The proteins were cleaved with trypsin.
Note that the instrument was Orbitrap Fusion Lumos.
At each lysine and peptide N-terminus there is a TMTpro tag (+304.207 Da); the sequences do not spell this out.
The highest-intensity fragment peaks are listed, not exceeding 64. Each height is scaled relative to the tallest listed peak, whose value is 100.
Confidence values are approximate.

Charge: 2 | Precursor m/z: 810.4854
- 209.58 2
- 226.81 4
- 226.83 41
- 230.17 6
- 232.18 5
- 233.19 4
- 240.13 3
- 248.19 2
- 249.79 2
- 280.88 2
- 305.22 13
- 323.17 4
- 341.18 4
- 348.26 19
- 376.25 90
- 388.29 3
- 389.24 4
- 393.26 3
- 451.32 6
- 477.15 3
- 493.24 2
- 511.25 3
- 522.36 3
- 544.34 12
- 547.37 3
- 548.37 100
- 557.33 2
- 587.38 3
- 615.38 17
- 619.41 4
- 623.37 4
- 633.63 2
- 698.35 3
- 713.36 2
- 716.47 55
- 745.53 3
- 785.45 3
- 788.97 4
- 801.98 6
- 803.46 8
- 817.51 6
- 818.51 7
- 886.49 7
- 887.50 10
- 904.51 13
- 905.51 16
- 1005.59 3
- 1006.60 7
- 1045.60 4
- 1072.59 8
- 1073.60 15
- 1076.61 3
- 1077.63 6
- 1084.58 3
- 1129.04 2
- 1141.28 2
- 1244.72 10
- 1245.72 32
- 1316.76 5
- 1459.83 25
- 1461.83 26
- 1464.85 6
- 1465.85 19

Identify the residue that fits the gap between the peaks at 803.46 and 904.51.
Delta = 101.05; match: threonine (T) (residue mass 101.05).

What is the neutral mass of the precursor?
It is 1618.956 Da, since (m/z − 1.00728) × 2 gives that value.

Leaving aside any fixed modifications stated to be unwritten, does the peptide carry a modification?
No modifications to list.

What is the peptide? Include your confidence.
* APAATSTPAPK [secure]

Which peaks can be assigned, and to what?
548.37 = y2, 376.25 = b1, 716.47 = y4, 348.26 = a1, 615.38 = b4, 305.22 = cleaved tag, 904.51 = b7, 544.34 = b3, 1244.72 = y10, 803.46 = b6, 1072.59 = b9, 886.49 = b7-H2O, 817.51 = y5, 451.32 = y1, 801.98 = p-NH3^2, 341.18 = internal PAAT, 619.41 = y3, 1005.59 = y7, 240.13 = internal PAA, 785.45 = b6-H2O

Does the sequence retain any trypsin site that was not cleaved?
No.